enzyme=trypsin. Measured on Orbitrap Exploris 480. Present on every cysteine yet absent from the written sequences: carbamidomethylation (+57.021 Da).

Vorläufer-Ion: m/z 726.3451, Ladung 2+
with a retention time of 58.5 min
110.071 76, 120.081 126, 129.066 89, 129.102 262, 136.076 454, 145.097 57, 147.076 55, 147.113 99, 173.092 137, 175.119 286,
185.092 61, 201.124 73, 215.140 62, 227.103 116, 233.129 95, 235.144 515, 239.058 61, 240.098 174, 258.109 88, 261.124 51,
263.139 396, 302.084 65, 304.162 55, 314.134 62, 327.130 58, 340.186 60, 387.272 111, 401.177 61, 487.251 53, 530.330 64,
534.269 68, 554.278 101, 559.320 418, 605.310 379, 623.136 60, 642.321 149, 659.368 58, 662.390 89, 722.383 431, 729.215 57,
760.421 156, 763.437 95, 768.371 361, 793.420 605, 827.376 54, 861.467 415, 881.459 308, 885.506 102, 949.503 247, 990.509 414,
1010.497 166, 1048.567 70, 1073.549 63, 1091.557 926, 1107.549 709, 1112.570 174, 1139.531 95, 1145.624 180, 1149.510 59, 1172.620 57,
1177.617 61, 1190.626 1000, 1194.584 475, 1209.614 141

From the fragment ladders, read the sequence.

The precursor is at m/z 726.3451, its charge is 2+, and its neutral mass is 1450.676 Da.

Here is the y series, read from the C-terminus and starting from water plus a proton (19.018):
y1 175.119: +156.101 = R
y2 304.162: +129.043 = E
y4 534.269: +230.107 = a gap, perhaps E + T, or M + V
y5 605.310: +71.041 = A
y6 768.371: +163.061 = Y
y7 881.459: +113.088 = L/I
y8 1010.497: +129.038 = E
y9 1107.549: +97.052 = P
y10 1194.584: +87.035 = S
Step from the last y ion to MH+: 257.10 = a gap, perhaps A + W, or C(+57.02) + P, or E + Q

The steps fix <257.10>SPELYA<230.107>ER, where a mass stands for residues that they leave open. Leu and Ile weigh the same, so both are written L.

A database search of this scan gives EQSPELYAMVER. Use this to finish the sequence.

Gap 257.10 -> EQ (257.101)
Gap 230.107 -> MV (230.109)
The peptide's calculated mass is 1450.676 Da.

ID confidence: 0.99
Identified fragments: y9+ 1107.549, y10+ 1194.584, Imm-Y 136.076, y5+ 605.310, y6+ 768.371, y7+ 881.459, y1+ 175.119, b2-H2O+ 240.098, y8+ 1010.497, y9++ 554.278, b2+ 258.109, y4+ 534.269, int(SPE) 314.134, int(PEL) 340.186, b3-H2O+ 327.130, y2+ 304.162